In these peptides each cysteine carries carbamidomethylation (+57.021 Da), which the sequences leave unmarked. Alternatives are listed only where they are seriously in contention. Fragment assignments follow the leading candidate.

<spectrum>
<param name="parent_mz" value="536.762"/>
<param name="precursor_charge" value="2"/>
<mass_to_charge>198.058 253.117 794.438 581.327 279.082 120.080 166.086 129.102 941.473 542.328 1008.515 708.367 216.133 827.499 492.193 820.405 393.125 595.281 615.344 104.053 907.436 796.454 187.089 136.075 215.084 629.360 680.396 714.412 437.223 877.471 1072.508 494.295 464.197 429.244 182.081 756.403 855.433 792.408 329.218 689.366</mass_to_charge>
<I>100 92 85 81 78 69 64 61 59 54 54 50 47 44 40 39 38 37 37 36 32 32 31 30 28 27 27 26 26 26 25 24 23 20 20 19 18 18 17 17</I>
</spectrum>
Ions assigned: {"y1+": 166.086, "y2+": 253.117, "y4+": 494.295, "y5+": 581.327, "y6+": 680.396, "y7+": 794.438, "y8+": 941.473, "b2+": 279.082, "b3+": 393.125, "b4+": 492.193, "b7+": 820.405, "b8+": 907.436, "y8-CH4SO+": 877.471, "b2-CH4SO+": 215.084, "b7-CH4SO+": 756.403, "a4+": 464.197, "a7+": 792.408, "prec+": 1072.508, "int SK": 216.133, "int SKI": 329.218, "int NVSK": 429.244, "Imm-M": 104.053, "Imm-F": 120.080}
Best match: MM[Oxidation]NVSKISF
Estimated confidence: 0.65
Runners-up: M[Oxidation]MNVSKISF 0.30
The doubt is over which residue is modified.
Neutral mass: 1071.509 Da

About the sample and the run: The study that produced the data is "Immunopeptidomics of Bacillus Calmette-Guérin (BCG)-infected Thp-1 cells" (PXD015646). Sample conditions: organism: Homo sapiens infected with Mycobacterium bovis BCG; strain: THP-1; material: macrophage-like cells (PMA-differentiated); treatment: infection with BCG-GFP; extract: HLA class I-bound peptides (W6/32 immunoprecipitation); fraction: pooled odd HPLC fractions. Was there a digestion step? No, the peptides were measured without protease treatment. The mass spectrometer was Orbitrap Fusion Lumos.